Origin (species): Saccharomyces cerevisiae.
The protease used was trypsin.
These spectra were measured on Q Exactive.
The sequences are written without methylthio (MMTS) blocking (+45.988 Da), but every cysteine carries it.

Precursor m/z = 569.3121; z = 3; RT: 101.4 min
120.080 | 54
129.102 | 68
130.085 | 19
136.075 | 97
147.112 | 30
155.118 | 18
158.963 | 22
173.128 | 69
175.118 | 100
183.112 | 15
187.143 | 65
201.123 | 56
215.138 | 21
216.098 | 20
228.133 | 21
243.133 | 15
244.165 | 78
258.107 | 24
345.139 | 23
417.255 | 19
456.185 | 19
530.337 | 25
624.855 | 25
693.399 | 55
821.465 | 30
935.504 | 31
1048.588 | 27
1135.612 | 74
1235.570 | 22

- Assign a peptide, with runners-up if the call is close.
  LSQEISLNQYLNKR
Conf.: 99%

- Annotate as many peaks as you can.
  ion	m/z
imm(Y)	136.075
a2+	173.128
y1+	175.118
b2-H2O+	183.112
b2+	201.123
internal EI-CO	215.138
internal SQ	216.098
internal LN	228.133
internal EI	243.133
internal QE	258.107
internal SQE	345.139
y3+	417.255
y4+	530.337
y10++	624.855
y5+	693.399
y6+	821.465
y7+	935.504
y8+	1048.588
y9+	1135.612

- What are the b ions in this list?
  b2.

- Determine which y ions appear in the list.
  y1, y3, y4, y5, y6, y7, y8, y9 and y10.

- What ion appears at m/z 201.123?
  m/z 201.123, ion b2+, the first 2 residues (LS), charge 1+.